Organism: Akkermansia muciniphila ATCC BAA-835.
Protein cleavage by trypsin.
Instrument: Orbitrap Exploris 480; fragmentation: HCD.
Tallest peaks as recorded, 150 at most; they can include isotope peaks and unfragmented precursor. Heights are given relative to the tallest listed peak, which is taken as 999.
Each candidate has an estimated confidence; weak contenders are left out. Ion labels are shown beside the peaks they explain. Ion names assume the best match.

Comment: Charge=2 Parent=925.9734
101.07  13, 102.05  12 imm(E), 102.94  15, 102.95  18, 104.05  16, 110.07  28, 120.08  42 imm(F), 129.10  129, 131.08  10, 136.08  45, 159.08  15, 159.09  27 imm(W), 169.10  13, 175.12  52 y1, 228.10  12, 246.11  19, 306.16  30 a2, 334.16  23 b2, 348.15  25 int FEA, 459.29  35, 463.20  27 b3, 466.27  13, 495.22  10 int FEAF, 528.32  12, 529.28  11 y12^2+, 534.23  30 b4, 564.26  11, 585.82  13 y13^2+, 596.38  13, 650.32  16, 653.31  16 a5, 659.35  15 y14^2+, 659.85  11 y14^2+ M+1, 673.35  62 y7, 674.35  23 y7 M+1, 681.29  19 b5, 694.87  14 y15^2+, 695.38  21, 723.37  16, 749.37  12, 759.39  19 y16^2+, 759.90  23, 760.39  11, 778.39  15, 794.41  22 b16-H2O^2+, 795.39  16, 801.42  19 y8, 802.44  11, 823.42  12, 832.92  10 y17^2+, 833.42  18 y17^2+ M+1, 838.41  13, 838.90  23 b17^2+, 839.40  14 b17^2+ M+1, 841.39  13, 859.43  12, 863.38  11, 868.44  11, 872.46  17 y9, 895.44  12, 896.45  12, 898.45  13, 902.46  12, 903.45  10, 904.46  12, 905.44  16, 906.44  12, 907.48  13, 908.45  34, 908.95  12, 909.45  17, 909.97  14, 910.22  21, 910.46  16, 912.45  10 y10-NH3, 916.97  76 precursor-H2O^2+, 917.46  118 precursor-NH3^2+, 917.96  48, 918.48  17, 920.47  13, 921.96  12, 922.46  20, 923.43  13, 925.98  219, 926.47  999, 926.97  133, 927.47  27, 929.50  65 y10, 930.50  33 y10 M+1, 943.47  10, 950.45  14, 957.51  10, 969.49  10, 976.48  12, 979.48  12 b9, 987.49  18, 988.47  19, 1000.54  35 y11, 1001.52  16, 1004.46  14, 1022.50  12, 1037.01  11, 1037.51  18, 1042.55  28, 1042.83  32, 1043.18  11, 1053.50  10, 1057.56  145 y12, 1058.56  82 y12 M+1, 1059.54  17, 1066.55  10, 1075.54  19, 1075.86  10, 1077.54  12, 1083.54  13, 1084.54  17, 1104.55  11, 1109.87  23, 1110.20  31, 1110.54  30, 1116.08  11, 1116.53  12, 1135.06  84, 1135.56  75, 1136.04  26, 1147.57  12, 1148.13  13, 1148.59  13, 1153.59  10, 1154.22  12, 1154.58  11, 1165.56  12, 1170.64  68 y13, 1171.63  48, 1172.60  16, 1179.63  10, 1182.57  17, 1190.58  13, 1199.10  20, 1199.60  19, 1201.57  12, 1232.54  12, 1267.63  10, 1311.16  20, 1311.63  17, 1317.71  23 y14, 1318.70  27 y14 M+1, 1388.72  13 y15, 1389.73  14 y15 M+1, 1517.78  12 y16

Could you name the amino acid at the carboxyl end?
The residue is arginine (R).

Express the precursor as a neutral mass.
From (m/z − 1.00728) × 2 we get 1849.932 Da.

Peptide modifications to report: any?
No, nothing to report.

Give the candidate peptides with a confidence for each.
WFEAFLGAGAKPCGLGAR
Chance of being right: 0.99